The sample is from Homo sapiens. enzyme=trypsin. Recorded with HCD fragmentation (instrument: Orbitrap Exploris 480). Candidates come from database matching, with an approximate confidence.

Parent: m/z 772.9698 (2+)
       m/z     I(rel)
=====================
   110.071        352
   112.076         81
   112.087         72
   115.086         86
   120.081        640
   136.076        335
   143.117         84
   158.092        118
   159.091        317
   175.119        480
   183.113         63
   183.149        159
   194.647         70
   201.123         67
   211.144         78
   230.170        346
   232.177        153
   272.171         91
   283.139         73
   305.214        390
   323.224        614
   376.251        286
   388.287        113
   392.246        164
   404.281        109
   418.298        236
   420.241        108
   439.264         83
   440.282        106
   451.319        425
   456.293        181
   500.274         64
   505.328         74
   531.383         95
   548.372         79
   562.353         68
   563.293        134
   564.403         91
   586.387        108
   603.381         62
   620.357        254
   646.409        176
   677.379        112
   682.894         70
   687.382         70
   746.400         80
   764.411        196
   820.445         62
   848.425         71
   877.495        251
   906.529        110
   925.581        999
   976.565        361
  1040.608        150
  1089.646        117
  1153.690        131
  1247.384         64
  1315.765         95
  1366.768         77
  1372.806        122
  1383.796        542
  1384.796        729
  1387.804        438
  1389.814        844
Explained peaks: imm(R-NH3) 112.087, y1-NH3 158.092, y1 175.119, cleaved tag 305.214, b1 392.246, y4-NH3 439.264, y4 456.293, b2 505.328, b3 620.357, b4 677.379, b5-H2O 746.400, b5 764.411, b6 877.495, y9 925.581, b7 976.565, y10 1040.608, b8 1089.646, y11 1153.690
What it could be:
1. [TMTpro]-SIDGSIVLPLAR - almost certain
Modified residues: a TMTpro tag on the N-terminus
Elemental formula: C63[13C]7H122N16[15N]2O20
Calculated monoisotopic mass: 1543.9258 Da
Precursor error: -0.5 ppm
Explained intensity: 31%
Cleavages seen: 9 of 11
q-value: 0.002
Protein match: Endoplasmic reticulum transmembrane helix translocase (ATP13A1, Q9HD20)
Protein's organism: Homo sapiens
Precursor neutral mass: 1543.925 Da
Residues whose order the peaks leave open: P9-A11